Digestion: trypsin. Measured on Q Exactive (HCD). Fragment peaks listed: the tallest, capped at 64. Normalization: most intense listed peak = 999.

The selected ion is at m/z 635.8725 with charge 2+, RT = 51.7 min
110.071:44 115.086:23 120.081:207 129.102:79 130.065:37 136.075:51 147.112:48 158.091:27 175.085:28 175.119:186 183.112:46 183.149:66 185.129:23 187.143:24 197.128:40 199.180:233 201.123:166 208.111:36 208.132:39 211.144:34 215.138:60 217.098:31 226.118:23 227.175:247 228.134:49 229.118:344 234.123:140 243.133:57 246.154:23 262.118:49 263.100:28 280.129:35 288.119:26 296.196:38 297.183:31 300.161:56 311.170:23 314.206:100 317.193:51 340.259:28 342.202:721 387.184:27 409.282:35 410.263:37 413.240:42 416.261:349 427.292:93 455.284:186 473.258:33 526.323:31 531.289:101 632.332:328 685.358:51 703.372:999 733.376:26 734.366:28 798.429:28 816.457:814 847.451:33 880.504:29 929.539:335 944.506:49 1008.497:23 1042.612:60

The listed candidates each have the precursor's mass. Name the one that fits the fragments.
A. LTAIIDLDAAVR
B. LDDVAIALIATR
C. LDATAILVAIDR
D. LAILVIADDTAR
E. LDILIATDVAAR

E: LDILIATDVAAR. Matched b and y ions: 4 for A, 3 for B, 3 for C, 3 for D and 12 for E.

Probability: 0.99
Fragment matches: 175.119 y1; 246.154 y2; 317.193 y3; 416.261 y4; 531.289 y5; 632.332 y6; 703.372 y7; 816.457 y8; 929.539 y9; 229.118 b2; 342.202 b3; 455.284 b4; 158.091 y1-NH3; 685.358 y7-H2O; 201.123 a2; 314.206 a3; 427.292 a4; 185.129 internal-IA; 199.180 internal-IL-CO; 227.175 internal-IL; 288.119 internal-ATD; 340.259 internal-ILI; 387.184 internal-ATDV